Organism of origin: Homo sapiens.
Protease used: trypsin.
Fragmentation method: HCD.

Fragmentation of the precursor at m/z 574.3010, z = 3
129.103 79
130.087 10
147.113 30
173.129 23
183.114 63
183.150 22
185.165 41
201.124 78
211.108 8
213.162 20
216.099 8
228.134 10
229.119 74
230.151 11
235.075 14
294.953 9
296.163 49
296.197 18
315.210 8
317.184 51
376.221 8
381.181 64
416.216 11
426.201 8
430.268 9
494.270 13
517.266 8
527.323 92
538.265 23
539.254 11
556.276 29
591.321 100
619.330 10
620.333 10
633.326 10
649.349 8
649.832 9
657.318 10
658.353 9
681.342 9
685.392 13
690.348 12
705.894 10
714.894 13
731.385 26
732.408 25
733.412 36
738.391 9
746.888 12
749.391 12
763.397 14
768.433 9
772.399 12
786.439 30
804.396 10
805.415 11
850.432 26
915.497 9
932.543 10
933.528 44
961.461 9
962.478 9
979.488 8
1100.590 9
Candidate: IDLNTGKETGTPISM[Oxidation]K - very high, 99%
Molecular formula: C72H125N19O27S; Explained intensity: 60%; Cleavages seen: 11 of 15; From protein: DNA polymerase alpha catalytic subunit (POLA1, P09884); Position in protein: 396-411; Protein's organism: Homo sapiens
Peak labels: 147.113 (y1) | 381.181 (y3) | 494.270 (y4) | 591.321 (y5) | 296.163 (y5 2+) | 749.391 (y7) | 850.432 (y8) | 979.488 (y9) | 633.326 (y12 2+) | 690.348 (y13 2+) | 746.888 (y14 2+) | 804.396 (y15 2+) | 229.119 (b2) | 129.103 (y1-H2O) | 130.087 (y1-NH3) | 230.151 (y2-CH4SO) | 317.184 (y3-CH4SO) | 430.268 (y4-CH4SO) | 527.323 (y5-CH4SO) | 685.392 (y7-CH4SO) | 731.385 (y7-H2O) | 786.439 (y8-CH4SO) | 961.461 (y9-H2O) | 658.353 (y13-CH4SO 2+) | 681.342 (y13-H2O 2+) | 714.894 (y14-CH4SO 2+) | 211.108 (b2-H2O) | 201.124 (a2) | 416.216 (int(TGKE))